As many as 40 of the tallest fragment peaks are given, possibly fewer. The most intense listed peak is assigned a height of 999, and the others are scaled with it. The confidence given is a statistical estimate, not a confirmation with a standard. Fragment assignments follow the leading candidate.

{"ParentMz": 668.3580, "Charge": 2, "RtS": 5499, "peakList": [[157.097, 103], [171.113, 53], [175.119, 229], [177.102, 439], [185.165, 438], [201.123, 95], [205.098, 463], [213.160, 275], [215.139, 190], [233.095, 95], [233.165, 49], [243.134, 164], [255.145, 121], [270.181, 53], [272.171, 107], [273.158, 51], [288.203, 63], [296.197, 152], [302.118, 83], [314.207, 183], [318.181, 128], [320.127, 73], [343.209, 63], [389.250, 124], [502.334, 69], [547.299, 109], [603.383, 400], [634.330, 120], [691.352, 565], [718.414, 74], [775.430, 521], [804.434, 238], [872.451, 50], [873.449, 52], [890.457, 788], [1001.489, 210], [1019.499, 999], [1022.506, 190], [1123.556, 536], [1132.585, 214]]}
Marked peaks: 175.119 = y1; 272.171 = y2; 343.209 = y3; 547.299 = y5; 634.330 = y6; 691.352 = y7; 804.434 = y8; 1022.506 = y10; 1123.556 = y11; 213.160 = b2; 314.207 = b3; 255.145 = y2-NH3; 873.449 = y9-H2O; 296.197 = b3-H2O; 185.165 = a2; 302.118 = internal TMS-H2O; 320.127 = internal TMS
Hits:
  IVTMSLGSGFAPR	0.99
Formula: C59H98N16O17S | Calculated monoisotopic mass: 1334.7017 Da | Precursor error: -0.2 ppm | Matched intensity: 40% | Backbone bonds with an ion: 9 of 12 | Protein match: Serine protease, subtilase family (SPOA0205, Q5LL24) | Location: 263-275 | Species: Ruegeria pomeroyi | Order not shown by the fragments: I1-V2, M4-S5, G9-F10
Likely also present: GFIEDGDTLTLR (2+, m/z 668.84): 205.098 = b2; 288.203 = y2; 318.181 = b3; 389.250 = y3; 502.334 = y4; 603.383 = y5; 775.430 = y7; 890.457 = y8; 1019.499 = y9; 1132.585 = y10

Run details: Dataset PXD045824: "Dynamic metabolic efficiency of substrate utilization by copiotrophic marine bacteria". Organisms in this study: Alteromonas macleodii and Ruegeria pomeroyi DSS-3. Recorded for this sample: strain: DSS-3; material: cells; medium: glucose + acetate. enzyme=trypsin. The mass spectrometer was Orbitrap Fusion.